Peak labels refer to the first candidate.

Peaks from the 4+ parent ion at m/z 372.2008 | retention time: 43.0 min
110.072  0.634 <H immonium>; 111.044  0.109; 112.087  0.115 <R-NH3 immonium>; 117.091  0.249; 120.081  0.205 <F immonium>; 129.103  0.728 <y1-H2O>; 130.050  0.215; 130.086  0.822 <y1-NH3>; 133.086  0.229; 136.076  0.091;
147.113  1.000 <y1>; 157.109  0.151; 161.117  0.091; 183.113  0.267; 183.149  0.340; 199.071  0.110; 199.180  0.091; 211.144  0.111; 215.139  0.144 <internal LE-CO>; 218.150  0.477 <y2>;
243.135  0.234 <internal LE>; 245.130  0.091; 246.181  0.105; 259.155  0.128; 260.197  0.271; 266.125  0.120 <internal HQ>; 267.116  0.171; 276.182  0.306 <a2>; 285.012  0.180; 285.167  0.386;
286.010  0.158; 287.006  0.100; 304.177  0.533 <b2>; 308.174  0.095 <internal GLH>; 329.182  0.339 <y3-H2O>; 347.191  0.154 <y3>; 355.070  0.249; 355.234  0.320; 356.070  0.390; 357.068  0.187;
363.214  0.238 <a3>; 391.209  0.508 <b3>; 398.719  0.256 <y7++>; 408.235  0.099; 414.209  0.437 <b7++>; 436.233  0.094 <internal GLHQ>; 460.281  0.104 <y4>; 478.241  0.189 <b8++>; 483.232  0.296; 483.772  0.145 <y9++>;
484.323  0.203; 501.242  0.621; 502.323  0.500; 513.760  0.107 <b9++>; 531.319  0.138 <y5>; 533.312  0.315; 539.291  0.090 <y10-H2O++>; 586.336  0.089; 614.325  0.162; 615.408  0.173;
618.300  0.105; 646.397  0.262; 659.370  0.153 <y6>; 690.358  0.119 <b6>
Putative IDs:
1. RFSEGLHQALEAK (very high)
Mods: none
Molecular formula: C65H104N20O20
Calculated monoisotopic mass: 1484.7736 Da
Precursor mass error: +0.3 ppm
Share of listed intensity explained: 53%
Protein: Protein translocase subunit SecA (secA, O25475)
Organism: Helicobacter pylori
Precursor neutral mass: 1484.774 Da

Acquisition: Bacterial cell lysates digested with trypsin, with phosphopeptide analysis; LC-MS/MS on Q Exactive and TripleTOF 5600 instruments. The proteins underwent trypsin digestion.